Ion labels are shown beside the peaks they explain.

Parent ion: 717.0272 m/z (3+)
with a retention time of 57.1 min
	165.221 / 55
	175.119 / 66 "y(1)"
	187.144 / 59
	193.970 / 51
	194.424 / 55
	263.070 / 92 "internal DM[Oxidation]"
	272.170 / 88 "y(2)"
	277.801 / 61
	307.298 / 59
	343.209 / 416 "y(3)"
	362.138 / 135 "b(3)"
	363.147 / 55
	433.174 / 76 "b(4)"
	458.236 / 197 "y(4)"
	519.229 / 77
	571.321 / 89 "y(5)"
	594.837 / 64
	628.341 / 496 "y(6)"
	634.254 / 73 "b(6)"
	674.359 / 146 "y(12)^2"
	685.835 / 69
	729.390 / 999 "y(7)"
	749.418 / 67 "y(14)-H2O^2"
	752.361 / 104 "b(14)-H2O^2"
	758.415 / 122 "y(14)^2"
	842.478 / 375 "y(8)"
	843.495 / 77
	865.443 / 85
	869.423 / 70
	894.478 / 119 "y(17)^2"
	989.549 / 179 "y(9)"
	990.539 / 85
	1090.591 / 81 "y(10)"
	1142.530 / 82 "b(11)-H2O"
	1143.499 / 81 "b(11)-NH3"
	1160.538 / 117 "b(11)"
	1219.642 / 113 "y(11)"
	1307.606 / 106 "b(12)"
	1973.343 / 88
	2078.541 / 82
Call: VDM[Oxidation]ASNPAKETFITGLDAPR
Conf.: very high
Modifications: oxidation on M3 | Chemical formula: C92H149N25O32S | Intensity explained: 80% | Source protein: Tenascin (Tnc, Q80YX1)

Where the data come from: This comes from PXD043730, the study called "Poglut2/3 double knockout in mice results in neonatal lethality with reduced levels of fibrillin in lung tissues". The sample analysed here came from Mus musculus. Protease for the digest: trypsin. Spectra were acquired by HCD fragmentation; the instrument was Q Exactive.